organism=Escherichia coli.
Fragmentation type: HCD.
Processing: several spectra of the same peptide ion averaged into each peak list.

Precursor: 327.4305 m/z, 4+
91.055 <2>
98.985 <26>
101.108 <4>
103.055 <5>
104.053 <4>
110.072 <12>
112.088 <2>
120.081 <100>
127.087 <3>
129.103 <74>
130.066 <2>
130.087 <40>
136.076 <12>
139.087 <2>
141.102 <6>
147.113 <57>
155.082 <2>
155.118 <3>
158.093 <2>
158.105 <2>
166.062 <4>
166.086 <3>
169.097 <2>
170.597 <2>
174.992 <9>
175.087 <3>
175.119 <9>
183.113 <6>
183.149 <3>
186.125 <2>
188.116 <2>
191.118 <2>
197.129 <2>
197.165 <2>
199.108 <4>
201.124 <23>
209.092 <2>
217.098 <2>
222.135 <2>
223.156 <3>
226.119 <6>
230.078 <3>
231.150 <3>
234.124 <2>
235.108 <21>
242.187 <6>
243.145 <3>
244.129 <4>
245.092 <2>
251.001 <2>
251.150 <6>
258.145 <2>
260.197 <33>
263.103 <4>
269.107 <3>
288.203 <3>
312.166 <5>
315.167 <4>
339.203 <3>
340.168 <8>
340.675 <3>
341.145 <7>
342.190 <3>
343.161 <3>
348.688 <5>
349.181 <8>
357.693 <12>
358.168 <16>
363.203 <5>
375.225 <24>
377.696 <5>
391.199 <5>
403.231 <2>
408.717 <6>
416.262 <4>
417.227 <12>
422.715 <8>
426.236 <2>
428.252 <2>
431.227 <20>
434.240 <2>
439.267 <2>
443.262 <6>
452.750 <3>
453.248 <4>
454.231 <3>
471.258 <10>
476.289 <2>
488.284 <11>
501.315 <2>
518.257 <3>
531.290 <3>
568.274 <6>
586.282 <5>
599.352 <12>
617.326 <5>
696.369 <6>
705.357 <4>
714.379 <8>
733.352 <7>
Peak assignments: 147.113 y1, 260.197 y2, 375.225 y3, 188.116 y3++, 186.125 b2, 243.145 b3, 358.168 b4, 471.258 b5, 599.352 b6, 714.379 b7, 357.693 b7++, 431.227 b8++, 129.103 y1-H2O, 130.087 y1-NH3, 242.187 y2-H2O, 428.252 y4-H2O, 169.097 b2-NH3, 226.119 b3-NH3, 341.145 b4-NH3, 453.248 b5-H2O, 454.231 b5-NH3, 696.369 b7-H2O, 348.688 b7-H2O++, 349.181 b7-NH3++, 422.715 b8-NH3++, 101.108 a1, 443.262 a5, 230.078 GGD internal, 235.108 DF-CO internal, 244.129 KD internal, 263.103 DF internal, 343.161 GGDI internal, 391.199 KDF internal, 120.081 imm(F)
Likeliest peptide: KGGDIKDFADLK [0.99]
PTMs: none
Chemical formula: C58H95N15O19
Monoisotopic mass: 1305.6929 Da
Share of listed intensity explained: 63%
Order taken from the database: K1-G2